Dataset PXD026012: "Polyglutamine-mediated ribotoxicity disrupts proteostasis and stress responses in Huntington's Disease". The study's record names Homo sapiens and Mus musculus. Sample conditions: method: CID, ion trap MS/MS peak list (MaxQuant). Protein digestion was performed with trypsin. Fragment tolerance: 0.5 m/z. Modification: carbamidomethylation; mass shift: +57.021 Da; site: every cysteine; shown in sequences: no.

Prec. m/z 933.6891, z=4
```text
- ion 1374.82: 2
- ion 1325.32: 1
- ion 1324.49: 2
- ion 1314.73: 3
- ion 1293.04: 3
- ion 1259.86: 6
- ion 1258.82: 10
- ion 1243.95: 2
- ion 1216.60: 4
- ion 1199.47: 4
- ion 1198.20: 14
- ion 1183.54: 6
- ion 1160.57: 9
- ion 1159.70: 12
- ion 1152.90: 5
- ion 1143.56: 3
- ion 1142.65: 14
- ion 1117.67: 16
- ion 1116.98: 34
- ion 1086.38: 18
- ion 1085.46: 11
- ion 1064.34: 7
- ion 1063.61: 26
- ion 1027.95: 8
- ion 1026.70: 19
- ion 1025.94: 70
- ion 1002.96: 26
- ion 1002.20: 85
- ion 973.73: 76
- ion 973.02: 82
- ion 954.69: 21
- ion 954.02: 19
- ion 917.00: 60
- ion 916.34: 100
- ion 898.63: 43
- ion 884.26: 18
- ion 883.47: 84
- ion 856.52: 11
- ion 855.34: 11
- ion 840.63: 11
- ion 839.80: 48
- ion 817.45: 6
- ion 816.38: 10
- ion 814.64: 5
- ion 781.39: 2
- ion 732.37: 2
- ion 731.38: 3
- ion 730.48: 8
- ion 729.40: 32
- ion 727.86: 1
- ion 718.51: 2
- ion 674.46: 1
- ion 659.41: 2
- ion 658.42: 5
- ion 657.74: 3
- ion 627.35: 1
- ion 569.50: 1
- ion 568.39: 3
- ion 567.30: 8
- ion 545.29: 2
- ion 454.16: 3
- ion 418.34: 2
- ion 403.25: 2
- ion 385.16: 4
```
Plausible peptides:
#1 [Carbamyl]-VLECLASGIVMPDGSGIYDPCEKEATDAIGHLDR | possible
Fragment matches:
403.25,y3 +LDR
781.39,y7
1258.82,y23^2
839.80,y23^3
883.47,y24^3 +M
916.34,y25^3 +V
973.02,y27^3 +GI
1025.94,y29^3 +AS
1063.61,y30^3 +L
1116.98,y31^3 +C
1159.70,y32^3 +E
545.29,b4
658.42,b5 +L
729.40,b6 +A
816.38,b7 +S
1085.46,b10 +GIV
1216.60,b11 +M
855.34,b8-H2O
1002.20,b19-H2O^2 or y28^3
659.41,b5 13C
730.48,b6 13C
817.45,b7 13C